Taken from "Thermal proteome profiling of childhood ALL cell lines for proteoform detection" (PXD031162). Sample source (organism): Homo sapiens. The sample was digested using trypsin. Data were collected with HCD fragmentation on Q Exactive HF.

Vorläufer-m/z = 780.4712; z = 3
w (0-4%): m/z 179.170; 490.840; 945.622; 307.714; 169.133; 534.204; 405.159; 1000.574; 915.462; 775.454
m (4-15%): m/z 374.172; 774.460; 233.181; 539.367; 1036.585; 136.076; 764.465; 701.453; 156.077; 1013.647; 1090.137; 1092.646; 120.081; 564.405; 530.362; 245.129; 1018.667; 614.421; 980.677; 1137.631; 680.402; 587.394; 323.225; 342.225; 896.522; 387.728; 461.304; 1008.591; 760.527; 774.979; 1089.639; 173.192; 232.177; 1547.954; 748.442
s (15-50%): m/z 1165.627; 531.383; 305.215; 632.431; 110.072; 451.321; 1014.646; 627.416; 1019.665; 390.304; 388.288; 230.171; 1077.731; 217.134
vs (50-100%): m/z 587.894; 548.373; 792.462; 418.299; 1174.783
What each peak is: 587.894 [y5(2+)], 548.373 [y2], 792.462 [b4], 418.299 [b1], 1174.783 [y5], 1165.627 [b7], 531.383 [b2], 305.215 [intact tag], 632.431 [b3], 451.321 [y1], 627.416 [int PPK(tmtpro)], 390.304 [a1], 1077.731 [y4], 217.134 [int PF-28], 374.172 [int PFE], 539.367 [y4(2+)], 1036.585 [b6], 764.465 [a4], 120.081 [imm(F)], 530.362 [y2-18], 245.129 [int PF], 614.421 [b3-18], 980.677 [y3], 1137.631 [a7], 896.522 [b10(2+)], 1008.591 [a6], 1547.954 [y8], 490.840 [y3(2+)], 534.204 [int C(cam)PFE], 405.159 [int C(cam)PF], 1000.574 [int PFEPPK(tmtpro)]
Candidates, best first: {"(tmtpro)-ILTC(cam)PFEPPK(tmtpro)PK(tmtpro)": "99%"}
Modified residues: a TMTpro tag on the N-terminus, carbamidomethylation on C4, a TMTpro tag on K10 and a TMTpro tag on K12
Precursor mass error: +0.6 ppm
Explained intensity: 69%
Source protein: T-complex protein 1 subunit epsilon (CCT5, P48643)
Location: 250-261
Specificity: one end was not made by the enzyme
Stretches of unproven order: P5-F6